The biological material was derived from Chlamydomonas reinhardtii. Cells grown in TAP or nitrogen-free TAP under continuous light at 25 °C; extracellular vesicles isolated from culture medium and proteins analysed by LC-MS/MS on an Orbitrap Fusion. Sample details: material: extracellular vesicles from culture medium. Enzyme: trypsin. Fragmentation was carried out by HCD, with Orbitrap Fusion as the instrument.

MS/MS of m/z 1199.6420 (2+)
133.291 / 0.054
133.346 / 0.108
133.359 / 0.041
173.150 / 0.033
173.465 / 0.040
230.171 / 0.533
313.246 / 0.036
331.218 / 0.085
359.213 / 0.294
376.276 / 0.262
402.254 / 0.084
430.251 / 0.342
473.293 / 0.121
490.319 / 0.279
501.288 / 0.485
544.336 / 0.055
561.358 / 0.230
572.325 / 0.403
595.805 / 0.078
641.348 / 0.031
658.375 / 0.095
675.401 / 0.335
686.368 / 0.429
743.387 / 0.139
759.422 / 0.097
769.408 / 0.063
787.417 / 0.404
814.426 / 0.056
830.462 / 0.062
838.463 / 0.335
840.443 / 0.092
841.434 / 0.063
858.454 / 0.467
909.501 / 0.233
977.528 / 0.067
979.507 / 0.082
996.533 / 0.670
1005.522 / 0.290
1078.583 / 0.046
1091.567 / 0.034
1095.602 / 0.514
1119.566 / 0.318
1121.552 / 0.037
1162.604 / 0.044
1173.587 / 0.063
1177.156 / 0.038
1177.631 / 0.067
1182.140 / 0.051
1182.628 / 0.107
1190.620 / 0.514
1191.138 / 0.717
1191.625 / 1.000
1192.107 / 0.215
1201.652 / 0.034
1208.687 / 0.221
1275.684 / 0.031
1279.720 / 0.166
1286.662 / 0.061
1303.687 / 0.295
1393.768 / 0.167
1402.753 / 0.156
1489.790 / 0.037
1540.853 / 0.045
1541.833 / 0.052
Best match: [TMT6plex]-EAAANTAFNAIVSAYNANK[TMT6plex], probability 0.99
Modifications: a TMT 6/10/11-plex tag on the N-terminus and a TMT 6/10/11-plex tag on K19 | Molecular formula: C100[13C]8H170N26[15N]2O33 | Calculated mass: 2397.2694 Da | Matched intensity: 77% | Cleavages seen: 18 of 18 | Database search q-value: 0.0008 | Protein match: Flagellar associated protein (CHLRE_02g081050v5, A0A2K3E0J7) | Residues: 218-236 | Taxon: Chlamydomonas reinhardtii | Precursor neutral mass: 2397.269 Da | Order not fixed by the main ion series: none
Peak assignments: 230.171 is cleaved tag, 331.218 is a1, 359.213 is b1, 376.276 is y1, 402.254 is a2, 430.251 is b2, 473.293 is a3, 490.319 is y2, 501.288 is b3, 544.336 is y3-NH3, 561.358 is y3, 572.325 is b4, 658.375 is y4-NH3, 675.401 is y4, 686.368 is b5, 759.422 is a6, 769.408 is b6-H2O, 787.417 is b6, 830.462 is a7, 838.463 is y5, 840.443 is b7-H2O, 841.434 is b7-NH3, 858.454 is b7, 909.501 is y6, 977.528 is a8, 979.507 is y7-NH3, 996.533 is y7, 1005.522 is b8, 1078.583 is y8-NH3, 1091.567 is a9, 1095.602 is y8, 1119.566 is b9, 1191.138 is parent-NH3^2+, 1208.687 is y9, 1275.684 is a11, 1279.720 is y10, 1286.662 is b11-NH3, 1303.687 is b11, 1393.768 is y11, 1402.753 is b12, 1489.790 is b13